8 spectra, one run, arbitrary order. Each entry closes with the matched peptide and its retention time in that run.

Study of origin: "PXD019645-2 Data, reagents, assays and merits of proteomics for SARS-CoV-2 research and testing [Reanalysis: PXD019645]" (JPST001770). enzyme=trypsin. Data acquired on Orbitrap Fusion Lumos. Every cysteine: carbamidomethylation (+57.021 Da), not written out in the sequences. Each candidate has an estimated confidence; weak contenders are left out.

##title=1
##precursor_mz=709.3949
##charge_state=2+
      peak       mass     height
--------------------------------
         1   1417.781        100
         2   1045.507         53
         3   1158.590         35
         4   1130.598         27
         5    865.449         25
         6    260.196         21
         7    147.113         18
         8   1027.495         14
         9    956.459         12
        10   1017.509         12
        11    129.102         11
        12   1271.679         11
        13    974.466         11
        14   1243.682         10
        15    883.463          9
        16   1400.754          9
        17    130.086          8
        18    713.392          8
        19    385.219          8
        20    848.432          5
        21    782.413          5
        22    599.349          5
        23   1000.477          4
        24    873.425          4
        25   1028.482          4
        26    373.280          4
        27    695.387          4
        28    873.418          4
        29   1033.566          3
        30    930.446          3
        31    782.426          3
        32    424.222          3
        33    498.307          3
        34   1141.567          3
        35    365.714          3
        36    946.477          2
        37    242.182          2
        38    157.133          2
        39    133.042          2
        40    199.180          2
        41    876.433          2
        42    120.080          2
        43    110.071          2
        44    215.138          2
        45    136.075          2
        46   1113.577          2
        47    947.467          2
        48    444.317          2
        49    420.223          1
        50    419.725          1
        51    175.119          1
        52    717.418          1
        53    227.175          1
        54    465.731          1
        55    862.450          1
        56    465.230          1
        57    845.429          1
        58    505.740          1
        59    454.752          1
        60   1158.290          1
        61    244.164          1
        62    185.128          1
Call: RLDLTNCTAILK
Confidence: 99%
Fragment matches:
  129.10 y1-H2O
  130.09 y1-NH3
  133.04 imm(C(cam))
  147.11 y1
  157.13 internal AI-CO
  185.13 internal AI
  199.18 internal IL-CO
  215.14 internal LT
  227.18 internal IL
  260.20 y2
  373.28 y3
  385.22 b3
  444.32 y4
  498.31 b4
  599.35 b5
  695.39 b6-H2O
  713.39 b6
  845.43 a7
  873.43 b7
  946.48 a8
  956.46 b8-H2O
  974.47 b8
  1017.51 a9
  1027.50 b9-H2O
  1028.48 b9-NH3
  1033.57 y9
  1045.51 b9
  1130.60 a10
  1141.57 b10-NH3
  1158.59 b10
  1243.68 a11
  1271.68 b11
  1417.78 precursor
tR = 10.0 min

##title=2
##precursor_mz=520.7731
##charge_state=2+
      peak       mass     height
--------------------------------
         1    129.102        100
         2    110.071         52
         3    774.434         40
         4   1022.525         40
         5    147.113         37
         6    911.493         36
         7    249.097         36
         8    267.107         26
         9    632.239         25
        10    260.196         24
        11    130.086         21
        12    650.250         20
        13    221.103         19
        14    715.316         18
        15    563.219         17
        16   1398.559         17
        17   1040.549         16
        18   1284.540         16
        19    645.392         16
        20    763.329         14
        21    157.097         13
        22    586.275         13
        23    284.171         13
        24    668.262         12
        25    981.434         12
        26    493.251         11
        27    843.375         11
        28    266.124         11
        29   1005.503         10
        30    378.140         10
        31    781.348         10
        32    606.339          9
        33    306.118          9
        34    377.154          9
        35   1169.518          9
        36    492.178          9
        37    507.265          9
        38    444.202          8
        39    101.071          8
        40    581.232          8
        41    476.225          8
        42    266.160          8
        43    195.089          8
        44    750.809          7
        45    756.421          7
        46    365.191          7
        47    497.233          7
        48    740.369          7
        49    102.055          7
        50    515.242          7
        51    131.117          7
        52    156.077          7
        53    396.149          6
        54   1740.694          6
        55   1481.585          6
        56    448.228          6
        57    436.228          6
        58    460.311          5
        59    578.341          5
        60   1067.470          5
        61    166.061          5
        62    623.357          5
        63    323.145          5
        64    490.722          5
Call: EHENASILK
Confidence: 99%
Fragment matches:
  102.06 a1
  110.07 imm(H)
  129.10 y1-H2O
  130.09 y1-NH3
  147.11 y1
  249.10 b2-H2O
  260.20 y2
  267.11 b2
  378.14 b3-H2O
  396.15 b3
  460.31 y4
  492.18 b4-H2O
  563.22 b5-H2O
  581.23 b5
  645.39 y6
  650.25 b6-H2O
  668.26 b6
  756.42 y7-H2O
  763.33 b7-H2O
  774.43 y7
  781.35 b7
  911.49 y8
tR = 4.7 min

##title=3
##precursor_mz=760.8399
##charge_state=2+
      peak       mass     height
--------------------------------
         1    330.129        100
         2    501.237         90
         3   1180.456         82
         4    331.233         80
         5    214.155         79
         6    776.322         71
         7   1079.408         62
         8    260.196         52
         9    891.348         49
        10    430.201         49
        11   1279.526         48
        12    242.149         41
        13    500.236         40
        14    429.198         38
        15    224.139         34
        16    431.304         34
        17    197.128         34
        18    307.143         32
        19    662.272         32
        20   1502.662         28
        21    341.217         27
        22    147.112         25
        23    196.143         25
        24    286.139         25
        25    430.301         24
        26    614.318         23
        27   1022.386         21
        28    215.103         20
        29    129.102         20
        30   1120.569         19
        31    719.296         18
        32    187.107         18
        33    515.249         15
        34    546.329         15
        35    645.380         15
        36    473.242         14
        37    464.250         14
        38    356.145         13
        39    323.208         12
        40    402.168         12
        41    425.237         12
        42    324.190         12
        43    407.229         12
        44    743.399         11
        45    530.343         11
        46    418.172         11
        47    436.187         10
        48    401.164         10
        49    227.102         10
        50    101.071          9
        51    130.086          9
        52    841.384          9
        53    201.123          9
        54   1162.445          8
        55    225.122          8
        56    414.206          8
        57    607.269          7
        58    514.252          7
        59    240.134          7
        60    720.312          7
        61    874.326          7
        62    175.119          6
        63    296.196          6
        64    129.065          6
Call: QLVTGMDGGPEECK
Confidence: 99%
Fragment matches:
  101.07 a1
  129.10 y1-H2O
  130.09 y1-NH3
  147.11 y1
  201.12 internal VT
  214.16 a2
  224.14 b2-H2O
  225.12 b2-NH3
  227.10 internal PE
  242.15 b2
  307.14 y2
  323.21 b3-H2O
  324.19 b3-NH3
  341.22 b3
  356.15 internal PEE
  418.17 y3-H2O
  425.24 b4-NH3
  436.19 y3
  662.27 y5
  719.30 y6
  776.32 y7
  841.38 b9-H2O
  874.33 y8-NH3
  891.35 y8
  1022.39 y9
  1079.41 y10
  1162.45 y11-H2O
  1180.46 y11
  1279.53 y12
tR = 7.7 min

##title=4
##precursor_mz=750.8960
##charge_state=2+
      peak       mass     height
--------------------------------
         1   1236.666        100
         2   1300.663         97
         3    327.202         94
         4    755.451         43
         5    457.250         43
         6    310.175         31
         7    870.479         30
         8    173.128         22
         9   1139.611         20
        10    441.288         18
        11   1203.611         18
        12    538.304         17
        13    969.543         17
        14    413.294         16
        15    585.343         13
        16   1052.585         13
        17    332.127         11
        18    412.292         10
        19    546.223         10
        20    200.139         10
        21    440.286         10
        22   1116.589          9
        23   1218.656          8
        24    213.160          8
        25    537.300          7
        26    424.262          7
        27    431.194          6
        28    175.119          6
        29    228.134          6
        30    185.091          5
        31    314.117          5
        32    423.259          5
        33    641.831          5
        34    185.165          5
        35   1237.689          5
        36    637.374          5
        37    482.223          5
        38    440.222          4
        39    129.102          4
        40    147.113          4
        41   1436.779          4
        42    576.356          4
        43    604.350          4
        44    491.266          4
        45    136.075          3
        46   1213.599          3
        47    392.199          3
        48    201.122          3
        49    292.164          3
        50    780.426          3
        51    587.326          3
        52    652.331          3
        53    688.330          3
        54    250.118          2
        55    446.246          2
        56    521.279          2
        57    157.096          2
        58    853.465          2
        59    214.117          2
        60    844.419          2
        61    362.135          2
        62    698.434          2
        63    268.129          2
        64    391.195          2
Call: SIPSM(+15.99)VDGLKPGQR
Confidence: 99%
Fragment matches:
  173.13 a2
  175.12 y1
  201.12 b2
  314.12 internal PSM(+15.99)-H2O
  332.13 internal PSM(+15.99)
  362.14 internal M(+15.99)VD
  431.19 internal PSM(+15.99)V
  440.22 y4-NH3
  457.25 y4
  546.22 internal PSM(+15.99)VD
  585.34 y5
  641.83 y12-H2O++
  698.43 y6
  755.45 y7
  853.47 y8-NH3
  870.48 y8
  969.54 y9
  1052.59 y10-CH4SO
  1116.59 y10
  1139.61 y11-CH4SO
  1203.61 y11
  1236.67 y12-CH4SO
  1300.66 y12
tR = 6.9 min

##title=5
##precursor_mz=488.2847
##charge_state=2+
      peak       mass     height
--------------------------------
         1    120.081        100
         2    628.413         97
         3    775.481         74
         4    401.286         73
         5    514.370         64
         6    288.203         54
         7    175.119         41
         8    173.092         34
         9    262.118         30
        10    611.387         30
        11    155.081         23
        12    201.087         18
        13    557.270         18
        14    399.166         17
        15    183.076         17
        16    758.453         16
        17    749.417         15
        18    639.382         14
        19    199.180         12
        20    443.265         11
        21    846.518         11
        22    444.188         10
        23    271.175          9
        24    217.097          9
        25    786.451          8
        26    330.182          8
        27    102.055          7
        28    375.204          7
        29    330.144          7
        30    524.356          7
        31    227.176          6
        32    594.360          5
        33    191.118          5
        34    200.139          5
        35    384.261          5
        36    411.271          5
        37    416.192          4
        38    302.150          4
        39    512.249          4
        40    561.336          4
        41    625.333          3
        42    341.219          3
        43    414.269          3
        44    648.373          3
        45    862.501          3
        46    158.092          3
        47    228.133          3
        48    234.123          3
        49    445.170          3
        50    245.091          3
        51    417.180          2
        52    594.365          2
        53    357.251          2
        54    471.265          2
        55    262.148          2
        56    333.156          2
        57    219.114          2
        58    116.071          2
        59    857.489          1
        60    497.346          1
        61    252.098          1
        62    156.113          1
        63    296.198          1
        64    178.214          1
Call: EAFNLLLR
Confidence: 99%
Fragment matches:
  102.06 a1
  120.08 imm(F)
  158.09 y1-NH3
  173.09 a2
  175.12 y1
  183.08 b2-H2O
  191.12 internal AF-CO
  199.18 internal LL-CO
  200.14 internal NL-CO
  201.09 b2
  219.11 internal AF
  227.18 internal LL
  228.13 internal NL
  234.12 internal FN-CO
  262.12 internal FN
  271.18 y2-NH3
  288.20 y2
  330.14 b3-H2O
  333.16 internal AFN
  341.22 internal NLL
  375.20 internal FNL
  384.26 y3-NH3
  401.29 y3
  444.19 b4-H2O
  445.17 b4-NH3
  497.35 y4-NH3
  514.37 y4
  557.27 b5-H2O
  611.39 y5-NH3
  628.41 y5
  758.45 y6-NH3
  775.48 y6
  846.52 y7
tR = 12.9 min

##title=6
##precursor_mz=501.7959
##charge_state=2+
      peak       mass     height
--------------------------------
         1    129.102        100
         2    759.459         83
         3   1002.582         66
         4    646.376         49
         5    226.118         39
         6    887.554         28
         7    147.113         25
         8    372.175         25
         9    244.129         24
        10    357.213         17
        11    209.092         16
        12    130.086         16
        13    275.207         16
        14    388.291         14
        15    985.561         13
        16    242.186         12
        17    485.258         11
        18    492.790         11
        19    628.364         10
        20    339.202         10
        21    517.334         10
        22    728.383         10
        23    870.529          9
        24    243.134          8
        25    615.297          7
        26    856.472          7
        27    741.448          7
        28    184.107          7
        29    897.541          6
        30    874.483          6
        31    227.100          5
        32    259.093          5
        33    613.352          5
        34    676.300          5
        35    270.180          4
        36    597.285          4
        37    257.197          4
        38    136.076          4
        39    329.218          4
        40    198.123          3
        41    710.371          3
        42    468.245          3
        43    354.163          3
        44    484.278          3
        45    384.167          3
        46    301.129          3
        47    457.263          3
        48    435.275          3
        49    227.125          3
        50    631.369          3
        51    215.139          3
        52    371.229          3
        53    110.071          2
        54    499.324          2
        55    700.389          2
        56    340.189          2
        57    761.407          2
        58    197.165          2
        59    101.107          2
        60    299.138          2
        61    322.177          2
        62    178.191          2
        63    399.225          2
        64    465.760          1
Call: DKIEELKK
Confidence: 90%
Fragment matches:
  101.11 imm(K)
  129.10 y1-H2O
  130.09 y1-NH3
  147.11 y1
  215.14 internal IE-CO
  226.12 b2-H2O
  227.10 b2-NH3
  242.19 internal KI
  243.13 internal IE
  244.13 b2
  257.20 y2-H2O
  259.09 internal EE
  275.21 y2
  329.22 a3
  339.20 b3-H2O
  340.19 b3-NH3
  354.16 internal IEE-H2O
  357.21 b3
  371.23 y6-H2O++
  372.18 internal IEE
  388.29 y3
  435.28 y7-H2O++
  468.25 b4-H2O
  485.26 internal IEEL
  492.79 precursor-H2O++
  499.32 y4-H2O
  517.33 y4
  597.29 b5-H2O
  615.30 b5
  628.36 y5-H2O
  646.38 y5
  700.39 a6
  710.37 b6-H2O
  728.38 b6
  741.45 y6-H2O
  759.46 y6
  856.47 b7
  870.53 y7-NH3
  887.55 y7
  1002.58 precursor
tR = 3.8 min

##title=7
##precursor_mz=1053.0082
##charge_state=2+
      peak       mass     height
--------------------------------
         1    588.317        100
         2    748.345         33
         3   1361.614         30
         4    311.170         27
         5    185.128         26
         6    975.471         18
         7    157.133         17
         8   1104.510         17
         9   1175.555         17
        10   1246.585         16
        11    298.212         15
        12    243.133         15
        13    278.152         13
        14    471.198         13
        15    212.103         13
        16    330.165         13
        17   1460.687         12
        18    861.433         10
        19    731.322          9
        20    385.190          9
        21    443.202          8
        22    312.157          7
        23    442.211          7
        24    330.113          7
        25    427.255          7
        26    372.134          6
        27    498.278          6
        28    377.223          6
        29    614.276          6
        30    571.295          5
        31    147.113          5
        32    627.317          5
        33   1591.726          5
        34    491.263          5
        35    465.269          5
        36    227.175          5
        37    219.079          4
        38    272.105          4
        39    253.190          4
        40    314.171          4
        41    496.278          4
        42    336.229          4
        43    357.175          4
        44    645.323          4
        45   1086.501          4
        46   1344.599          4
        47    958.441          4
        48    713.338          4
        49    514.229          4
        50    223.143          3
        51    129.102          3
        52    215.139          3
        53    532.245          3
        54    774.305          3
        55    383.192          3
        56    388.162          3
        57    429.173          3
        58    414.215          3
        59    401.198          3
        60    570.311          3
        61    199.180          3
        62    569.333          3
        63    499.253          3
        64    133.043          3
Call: ALLESMVDAAENLCPNVMK
Confidence: 99%
Fragment matches:
  129.10 y1-H2O
  133.04 imm(C(cam))
  147.11 y1
  157.13 a2
  185.13 b2
  199.18 internal LL-CO
  212.10 internal PN
  215.14 internal LE-CO
  219.08 internal SM
  227.18 internal LL
  243.13 internal LE
  278.15 y2
  298.21 b3
  311.17 internal PNV
  312.16 internal LES-H2O
  330.17 internal LES
  357.18 internal ENL
  372.13 internal CPN
  377.22 y3
  388.16 internal NLC
  427.26 b4
  442.21 internal PNVM
  471.20 internal CPNV
  491.26 y4
  496.28 b5-H2O
  571.30 y5-NH3
  588.32 y5
  627.32 b6-H2O
  645.32 b6
  731.32 y6-NH3
  748.35 y6
  861.43 y7
  958.44 y8-NH3
  975.47 y8
  1086.50 y9-H2O
  1104.51 y9
  1175.56 y10
  1246.59 y11
  1344.60 y12-NH3
  1361.61 y12
  1460.69 y13
  1591.73 y14
tR = 16.5 min

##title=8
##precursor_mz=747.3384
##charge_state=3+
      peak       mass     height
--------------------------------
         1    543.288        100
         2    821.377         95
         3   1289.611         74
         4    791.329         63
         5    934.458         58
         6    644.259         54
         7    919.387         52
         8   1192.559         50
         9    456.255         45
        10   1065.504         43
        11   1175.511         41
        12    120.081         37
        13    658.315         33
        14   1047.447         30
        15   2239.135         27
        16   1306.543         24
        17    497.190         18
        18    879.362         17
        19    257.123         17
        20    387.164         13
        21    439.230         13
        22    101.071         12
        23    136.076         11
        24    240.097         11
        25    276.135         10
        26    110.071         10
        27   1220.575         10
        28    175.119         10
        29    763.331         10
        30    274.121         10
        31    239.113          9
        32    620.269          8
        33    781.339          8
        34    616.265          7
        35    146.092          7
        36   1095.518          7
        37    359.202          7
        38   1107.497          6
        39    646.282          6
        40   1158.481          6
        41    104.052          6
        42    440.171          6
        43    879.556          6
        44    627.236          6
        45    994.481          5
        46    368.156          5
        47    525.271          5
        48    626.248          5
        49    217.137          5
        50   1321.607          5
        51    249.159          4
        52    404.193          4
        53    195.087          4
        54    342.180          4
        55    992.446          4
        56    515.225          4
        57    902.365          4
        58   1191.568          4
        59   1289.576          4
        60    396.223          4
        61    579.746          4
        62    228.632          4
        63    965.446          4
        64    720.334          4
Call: HGMNGFFQQQMIYDSPPSR
Confidence: 99%
Fragment matches:
  101.07 imm(Q)
  104.05 imm(M)
  110.07 imm(H)
  120.08 imm(F)
  136.08 imm(Y)
  175.12 y1
  195.09 b2
  228.63 y4++
  240.10 b5-H2O++
  257.12 internal QQ
  276.14 internal FQ
  342.18 y3-NH3
  359.20 y3
  387.16 b7-H2O++
  404.19 internal FQQ
  439.23 y4-NH3
  440.17 b4
  456.26 y4
  497.19 b5
  515.23 b9-H2O++
  525.27 y5-H2O
  543.29 y5
  579.75 b10-NH3++
  616.27 a6
  626.25 b6-H2O
  627.24 b6-NH3
  644.26 b6
  658.32 y6
  763.33 a7
  791.33 b7
  821.38 y7
  902.37 b8-NH3
  919.39 b8
  934.46 y8
  1047.45 b9
  1065.50 y9
  1158.48 b10-NH3
  1175.51 b10
  1306.54 b11
  1321.61 y11
tR = 11.3 min